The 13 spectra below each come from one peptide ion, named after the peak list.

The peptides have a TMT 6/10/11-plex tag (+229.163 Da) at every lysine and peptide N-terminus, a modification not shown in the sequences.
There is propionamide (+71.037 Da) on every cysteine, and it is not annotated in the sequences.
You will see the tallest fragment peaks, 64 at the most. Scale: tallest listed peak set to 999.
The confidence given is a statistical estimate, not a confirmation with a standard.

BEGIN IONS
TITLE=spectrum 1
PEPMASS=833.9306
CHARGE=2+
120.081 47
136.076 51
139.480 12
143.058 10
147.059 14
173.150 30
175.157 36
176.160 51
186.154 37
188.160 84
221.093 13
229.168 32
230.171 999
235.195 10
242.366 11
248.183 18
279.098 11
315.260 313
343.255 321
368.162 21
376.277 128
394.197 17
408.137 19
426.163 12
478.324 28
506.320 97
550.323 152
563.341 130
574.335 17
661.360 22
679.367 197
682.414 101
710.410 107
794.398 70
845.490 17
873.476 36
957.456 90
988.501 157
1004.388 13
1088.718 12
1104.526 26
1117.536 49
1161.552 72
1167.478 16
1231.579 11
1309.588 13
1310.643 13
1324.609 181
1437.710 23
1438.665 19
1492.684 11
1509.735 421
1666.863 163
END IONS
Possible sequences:
  IYGFYDECK (99%)
Annotated peaks:
mz,ion
376.277,y1
550.323,y2
679.367,y3
794.398,y4
957.456,y5
1104.526,y6
1161.552,y7
1324.609,y8
343.255,b1
506.320,b2
563.341,b3
710.410,b4
873.476,b5
988.501,b6
1117.536,b7
661.360,y3-H2O
315.260,a1
478.324,a2
682.414,a4
1666.863,p
221.093,internal-YG
279.098,internal-YD
368.162,internal-YGF
120.081,Imm-F
136.076,Imm-Y
230.171,intact tag

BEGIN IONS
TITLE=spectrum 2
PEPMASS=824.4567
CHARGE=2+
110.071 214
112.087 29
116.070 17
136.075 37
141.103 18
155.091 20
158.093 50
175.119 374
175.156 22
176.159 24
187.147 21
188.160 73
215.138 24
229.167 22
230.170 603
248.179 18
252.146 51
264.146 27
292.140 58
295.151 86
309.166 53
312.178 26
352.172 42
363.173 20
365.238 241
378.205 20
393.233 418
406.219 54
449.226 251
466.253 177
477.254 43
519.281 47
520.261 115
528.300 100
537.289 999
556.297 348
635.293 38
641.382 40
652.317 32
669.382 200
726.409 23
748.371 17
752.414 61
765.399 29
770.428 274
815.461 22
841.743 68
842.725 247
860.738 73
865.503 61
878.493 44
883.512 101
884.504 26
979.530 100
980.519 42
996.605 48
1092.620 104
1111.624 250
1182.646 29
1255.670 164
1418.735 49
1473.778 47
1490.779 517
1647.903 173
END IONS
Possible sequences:
  YYITIIDAPGHR (99%)
Annotated peaks:
mz,ion
175.119,y1
312.178,y2
466.253,y4
537.289,y5
652.317,y6
765.399,y7
979.530,y9
1092.620,y10
1255.670,y11
393.233,b1
556.297,b2
669.382,b3
770.428,b4
883.512,b5
996.605,b6
1111.624,b7
158.093,y1-NH3
295.151,y2-NH3
352.172,y3-NH3
449.226,y4-NH3
520.261,y5-NH3
635.293,y6-NH3
748.371,y7-NH3
752.414,b4-H2O
865.503,b5-H2O
365.238,a1
528.300,a2
641.382,a3
1647.903,p
215.138,internal-IT
292.140,internal-PGH
378.205,internal-YIT
110.071,Imm-H
112.087,Imm-R-NH3
136.075,Imm-Y
230.170,intact tag

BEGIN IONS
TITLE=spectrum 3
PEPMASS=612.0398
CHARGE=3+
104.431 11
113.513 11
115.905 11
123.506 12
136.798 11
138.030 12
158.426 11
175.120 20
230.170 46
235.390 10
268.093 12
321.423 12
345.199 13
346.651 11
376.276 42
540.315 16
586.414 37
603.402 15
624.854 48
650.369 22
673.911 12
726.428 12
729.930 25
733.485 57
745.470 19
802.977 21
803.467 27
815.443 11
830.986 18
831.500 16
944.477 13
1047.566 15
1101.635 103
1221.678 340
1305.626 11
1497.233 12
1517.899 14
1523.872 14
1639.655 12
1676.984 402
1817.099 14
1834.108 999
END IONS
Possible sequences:
  DGNLKDFPIK (90%)
Annotated peaks:
mz,ion
376.276,y1
586.414,y3
733.485,y4
745.470,y9++
345.199,b1
1101.635,b6
624.854,b7++
729.930,b9++
1834.108,p
230.170,intact tag

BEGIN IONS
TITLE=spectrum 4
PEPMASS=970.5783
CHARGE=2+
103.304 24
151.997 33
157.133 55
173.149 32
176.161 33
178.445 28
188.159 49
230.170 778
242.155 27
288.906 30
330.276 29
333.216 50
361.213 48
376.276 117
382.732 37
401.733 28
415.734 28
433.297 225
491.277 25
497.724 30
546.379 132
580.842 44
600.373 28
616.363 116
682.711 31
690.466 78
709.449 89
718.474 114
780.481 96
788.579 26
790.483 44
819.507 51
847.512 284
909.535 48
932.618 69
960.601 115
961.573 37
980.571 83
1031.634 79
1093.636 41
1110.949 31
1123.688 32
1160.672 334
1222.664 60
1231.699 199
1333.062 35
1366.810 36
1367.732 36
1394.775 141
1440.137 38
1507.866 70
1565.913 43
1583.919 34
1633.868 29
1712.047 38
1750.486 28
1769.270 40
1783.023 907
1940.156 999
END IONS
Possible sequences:
  MKEIAEAYLGK (99%)
Annotated peaks:
mz,ion
376.276,y1
433.297,y2
546.379,y3
709.449,y4
780.481,y5
909.535,y6
980.571,y7
1093.636,y8
1222.664,y9
790.483,y10++
361.213,b1
718.474,b2
847.512,b3
960.601,b4
1031.634,b5
1160.672,b6
580.842,b6++
1231.699,b7
616.363,b7++
1394.775,b8
1507.866,b9
333.216,a1
690.466,a2
819.507,a3
961.573,p-H2O++
1940.156,p
230.170,intact tag

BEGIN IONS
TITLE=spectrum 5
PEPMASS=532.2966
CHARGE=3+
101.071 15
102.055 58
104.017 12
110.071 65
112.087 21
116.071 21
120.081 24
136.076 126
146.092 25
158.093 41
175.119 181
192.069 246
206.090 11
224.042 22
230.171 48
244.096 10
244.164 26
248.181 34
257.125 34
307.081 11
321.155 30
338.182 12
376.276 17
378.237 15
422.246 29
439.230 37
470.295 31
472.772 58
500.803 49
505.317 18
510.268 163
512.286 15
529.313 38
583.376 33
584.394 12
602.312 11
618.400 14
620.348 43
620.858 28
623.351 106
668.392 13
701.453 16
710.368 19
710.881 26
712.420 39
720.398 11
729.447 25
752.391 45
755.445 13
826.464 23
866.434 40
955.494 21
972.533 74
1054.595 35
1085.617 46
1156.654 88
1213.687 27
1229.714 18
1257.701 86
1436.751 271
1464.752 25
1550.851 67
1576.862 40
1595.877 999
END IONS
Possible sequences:
  TRLENEIATYR (99%)
Annotated peaks:
mz,ion
175.119,y1
338.182,y2
439.230,y3
510.268,y4
623.351,y5
752.391,y6
866.434,y7
244.164,b2++
729.447,b4
422.246,b5++
972.533,b6
1085.617,b7
1156.654,b8
1257.701,b9
710.881,b10++
158.093,y1-NH3
321.155,y2-NH3
470.295,b2-NH3
583.376,b3-NH3
712.420,b4-NH3
826.464,b5-NH3
620.348,b9-H2O++
701.453,a4
1229.714,a9
102.055,Imm-E
112.087,Imm-R-NH3
136.076,Imm-Y
230.171,intact tag

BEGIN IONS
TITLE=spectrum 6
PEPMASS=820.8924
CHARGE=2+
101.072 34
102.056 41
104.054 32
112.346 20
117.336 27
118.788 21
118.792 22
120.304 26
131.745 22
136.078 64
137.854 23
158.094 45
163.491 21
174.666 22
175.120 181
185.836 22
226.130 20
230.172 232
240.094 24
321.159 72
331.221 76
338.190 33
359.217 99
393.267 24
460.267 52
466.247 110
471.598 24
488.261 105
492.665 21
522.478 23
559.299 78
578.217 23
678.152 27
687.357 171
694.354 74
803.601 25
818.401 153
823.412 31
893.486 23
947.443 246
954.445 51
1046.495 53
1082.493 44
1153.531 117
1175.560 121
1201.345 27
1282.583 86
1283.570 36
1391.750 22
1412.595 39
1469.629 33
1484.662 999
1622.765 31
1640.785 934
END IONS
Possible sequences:
  EEAQMEVEQYR (99%)
Annotated peaks:
mz,ion
175.120,y1
338.190,y2
466.247,y3
694.354,y5
954.445,y7
1082.493,y8
1153.531,y9
1282.583,y10
359.217,b1
488.261,b2
559.299,b3
687.357,b4
818.401,b5
947.443,b6
1175.560,b8
158.094,y1-NH3
321.159,y2-NH3
331.221,a1
460.267,a2
1640.785,p
101.072,Imm-Q
102.056,Imm-E
104.054,Imm-M
136.078,Imm-Y
230.172,intact tag

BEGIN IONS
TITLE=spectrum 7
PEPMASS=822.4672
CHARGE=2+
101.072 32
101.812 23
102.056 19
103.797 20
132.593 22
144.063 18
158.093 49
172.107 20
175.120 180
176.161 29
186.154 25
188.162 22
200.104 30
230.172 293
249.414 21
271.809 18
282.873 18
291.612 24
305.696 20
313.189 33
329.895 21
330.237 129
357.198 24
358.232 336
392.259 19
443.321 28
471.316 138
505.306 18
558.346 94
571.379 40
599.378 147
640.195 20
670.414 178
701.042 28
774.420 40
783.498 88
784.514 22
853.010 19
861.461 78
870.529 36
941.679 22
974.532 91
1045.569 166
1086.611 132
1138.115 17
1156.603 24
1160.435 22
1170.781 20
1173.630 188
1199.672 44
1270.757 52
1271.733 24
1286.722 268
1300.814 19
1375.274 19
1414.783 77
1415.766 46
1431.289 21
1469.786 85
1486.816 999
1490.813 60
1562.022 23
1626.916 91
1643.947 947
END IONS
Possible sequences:
  QLQALSSELAQAR (99%)
Annotated peaks:
mz,ion
175.120,y1
558.346,y5
774.420,y7
861.461,y8
974.532,y9
1045.569,y10
1173.630,y11
1286.722,y12
358.232,b1
471.316,b2
599.378,b3
670.414,b4
783.498,b5
870.529,b6
1086.611,b8
158.093,y1-NH3
1156.603,y11-NH3
330.237,a1
443.321,a2
571.379,a3
1643.947,p
200.104,internal-QA
313.189,internal-LQA
101.072,Imm-Q
102.056,Imm-E
230.172,intact tag

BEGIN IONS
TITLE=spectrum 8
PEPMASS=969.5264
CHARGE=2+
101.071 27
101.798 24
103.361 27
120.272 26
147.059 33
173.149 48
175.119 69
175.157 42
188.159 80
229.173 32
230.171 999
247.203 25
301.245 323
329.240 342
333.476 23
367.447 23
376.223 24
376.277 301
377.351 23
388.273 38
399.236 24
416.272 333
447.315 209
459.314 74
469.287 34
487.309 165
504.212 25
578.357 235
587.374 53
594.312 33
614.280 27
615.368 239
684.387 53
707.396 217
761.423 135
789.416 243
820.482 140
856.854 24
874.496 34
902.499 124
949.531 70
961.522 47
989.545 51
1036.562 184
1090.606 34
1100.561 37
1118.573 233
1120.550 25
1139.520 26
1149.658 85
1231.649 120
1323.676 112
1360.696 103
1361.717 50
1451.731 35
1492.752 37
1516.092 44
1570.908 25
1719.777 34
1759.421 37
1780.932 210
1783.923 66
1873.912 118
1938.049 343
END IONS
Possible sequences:
  VSAQCLSEIEMAK (99%)
Annotated peaks:
mz,ion
376.277,y1
447.315,y2
578.357,y3
707.396,y4
820.482,y5
949.531,y6
1036.562,y7
1323.676,y9
1451.731,y10
329.240,b1
416.272,b2
487.309,b3
615.368,b4
789.416,b5
902.499,b6
1118.573,b8
1231.649,b9
1360.696,b10
1100.561,b8-H2O
301.245,a1
388.273,a2
459.314,a3
587.374,a4
761.423,a5
1938.049,p
504.212,internal-CLSE
101.071,Imm-Q
230.171,intact tag

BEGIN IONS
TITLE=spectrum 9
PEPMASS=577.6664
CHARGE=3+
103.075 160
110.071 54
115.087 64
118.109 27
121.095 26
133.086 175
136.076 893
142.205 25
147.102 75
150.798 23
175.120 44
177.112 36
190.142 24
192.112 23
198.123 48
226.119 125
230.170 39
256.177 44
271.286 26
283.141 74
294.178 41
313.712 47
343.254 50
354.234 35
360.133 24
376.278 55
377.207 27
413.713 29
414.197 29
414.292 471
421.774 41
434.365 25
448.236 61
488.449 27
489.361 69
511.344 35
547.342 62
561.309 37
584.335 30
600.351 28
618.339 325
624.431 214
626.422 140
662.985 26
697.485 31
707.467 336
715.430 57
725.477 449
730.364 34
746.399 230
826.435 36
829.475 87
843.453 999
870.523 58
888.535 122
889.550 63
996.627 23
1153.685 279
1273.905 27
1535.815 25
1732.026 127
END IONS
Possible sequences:
  LAPITYPQGLAMAR (99%)
Annotated peaks:
mz,ion
175.120,y1
448.236,y4
618.339,y6
746.399,y7
843.453,y8
343.254,b1
414.292,b2
511.344,b3
624.431,b4
725.477,b5
888.535,b6
826.435,y8-NH3
413.713,y8-NH3++
707.467,b5-H2O
870.523,b6-H2O
697.485,a5
198.123,internal-PQ-CO
226.119,internal-PQ
283.141,internal-PQG
136.076,Imm-Y
230.170,intact tag

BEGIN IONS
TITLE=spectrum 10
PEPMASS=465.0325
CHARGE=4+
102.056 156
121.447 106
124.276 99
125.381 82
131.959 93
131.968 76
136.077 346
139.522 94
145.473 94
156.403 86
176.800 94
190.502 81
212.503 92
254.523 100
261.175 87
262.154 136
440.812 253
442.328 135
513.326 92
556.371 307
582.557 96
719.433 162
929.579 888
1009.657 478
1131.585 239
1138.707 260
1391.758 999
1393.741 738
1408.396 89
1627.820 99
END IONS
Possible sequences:
  VINYEEFKK (99%)
Annotated peaks:
mz,ion
440.812,y3++
1009.657,y4
1138.707,y5
442.328,b2
556.371,b3
719.433,b4
102.056,Imm-E
136.077,Imm-Y

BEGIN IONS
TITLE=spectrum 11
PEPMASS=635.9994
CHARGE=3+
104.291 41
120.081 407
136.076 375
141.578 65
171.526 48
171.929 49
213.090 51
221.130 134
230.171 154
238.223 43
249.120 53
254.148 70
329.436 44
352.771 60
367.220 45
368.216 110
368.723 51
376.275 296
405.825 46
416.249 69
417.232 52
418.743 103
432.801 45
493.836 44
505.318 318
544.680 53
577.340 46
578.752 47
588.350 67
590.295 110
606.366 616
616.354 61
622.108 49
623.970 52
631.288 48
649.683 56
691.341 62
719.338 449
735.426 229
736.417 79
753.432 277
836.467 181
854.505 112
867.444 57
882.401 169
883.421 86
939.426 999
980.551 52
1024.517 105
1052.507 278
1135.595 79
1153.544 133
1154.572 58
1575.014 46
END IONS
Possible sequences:
  WCEYGLTFTEK (99%)
Annotated peaks:
mz,ion
376.275,y1
505.318,y2
606.366,y3
753.432,y4
416.249,b1
590.295,b2
719.338,b3
882.401,b4
939.426,b5
1052.507,b6
1153.544,b7
588.350,y3-H2O
735.426,y4-H2O
368.216,y4-H2O++
836.467,y5-H2O
418.743,y5-H2O++
691.341,a3
1024.517,a6
120.081,Imm-F
136.076,Imm-Y
230.171,intact tag

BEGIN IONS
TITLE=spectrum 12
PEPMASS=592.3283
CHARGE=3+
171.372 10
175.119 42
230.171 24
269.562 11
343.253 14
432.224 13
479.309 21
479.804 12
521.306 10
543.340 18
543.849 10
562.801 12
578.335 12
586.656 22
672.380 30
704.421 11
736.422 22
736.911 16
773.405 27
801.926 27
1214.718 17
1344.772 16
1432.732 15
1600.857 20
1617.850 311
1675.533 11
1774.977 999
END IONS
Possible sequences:
  LQKEQEEQER (90%)
Annotated peaks:
mz,ion
175.119,y1
432.224,y3
1432.732,y9
343.253,b1
479.309,b4++
543.340,b5++
1214.718,b6
672.380,b7++
736.422,b8++
1600.857,b9
586.656,p-NH3+++
1774.977,p
230.171,intact tag

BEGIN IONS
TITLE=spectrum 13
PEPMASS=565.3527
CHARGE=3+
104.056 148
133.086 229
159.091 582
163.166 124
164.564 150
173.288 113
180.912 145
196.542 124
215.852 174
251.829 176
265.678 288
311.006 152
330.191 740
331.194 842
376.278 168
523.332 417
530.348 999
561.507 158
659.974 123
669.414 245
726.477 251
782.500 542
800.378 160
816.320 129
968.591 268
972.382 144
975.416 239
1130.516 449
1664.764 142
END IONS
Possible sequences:
  GPVVSLWPVPGK (90%)
Annotated peaks:
mz,ion
376.278,y1
530.348,y3
265.678,y3++
726.477,y5
669.414,b5
782.500,b6
968.591,b7
159.091,Imm-W

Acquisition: Sample origin: Mus musculus. The digestion used trypsin. Instrument for these spectra: LTQ Orbitrap Velos. Charge deconvolution was applied to those fragments whose charge was readable.